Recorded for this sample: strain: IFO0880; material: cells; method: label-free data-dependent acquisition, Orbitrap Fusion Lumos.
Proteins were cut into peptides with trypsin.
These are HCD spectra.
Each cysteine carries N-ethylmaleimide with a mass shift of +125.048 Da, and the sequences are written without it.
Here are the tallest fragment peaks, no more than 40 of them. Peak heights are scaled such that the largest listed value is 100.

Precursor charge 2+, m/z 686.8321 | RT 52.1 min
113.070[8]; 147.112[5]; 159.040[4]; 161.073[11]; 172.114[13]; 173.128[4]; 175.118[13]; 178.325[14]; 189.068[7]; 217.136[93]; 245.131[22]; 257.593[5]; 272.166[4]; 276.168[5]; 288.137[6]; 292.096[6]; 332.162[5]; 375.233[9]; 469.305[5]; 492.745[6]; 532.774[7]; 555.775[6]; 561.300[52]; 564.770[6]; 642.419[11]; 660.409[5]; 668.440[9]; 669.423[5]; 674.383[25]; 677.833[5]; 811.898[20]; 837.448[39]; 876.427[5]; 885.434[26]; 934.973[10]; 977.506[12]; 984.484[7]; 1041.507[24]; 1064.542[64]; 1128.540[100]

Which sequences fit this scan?
MISGM[+15.9949]YLGEVTR
Confidence: 99%

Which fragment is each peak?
{"175.118": "y1", "217.136": "a2", "245.131": "b2", "276.168": "y2", "292.096": "int(SGM[+15.9949])", "332.162": "b3", "375.233": "y3", "492.745": "y8++", "532.774": "y10-CH4SO++", "555.775": "y10-H2O++", "561.300": "y5", "564.770": "y10++", "674.383": "y6", "677.833": "precursor-H2O++", "837.448": "y7", "977.506": "y9-CH4SO", "984.484": "y8", "1041.507": "y9", "1064.542": "y10-CH4SO", "1128.540": "y10"}

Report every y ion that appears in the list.
y1, y2, y3, y5, y6, y7, y8, y9 and y10.

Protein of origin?
Phosphotransferase (Rt10032_c09g3772, A0A511KIM7, Rhodotorula toruloides), residues 310 to 321; it is shared, with other genes numbering 2.

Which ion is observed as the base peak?
You are looking at y10 at m/z 1128.540, which corresponds to the last 10 residues (SGMYLGEVTR), charge 1+.

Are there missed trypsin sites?
Zero.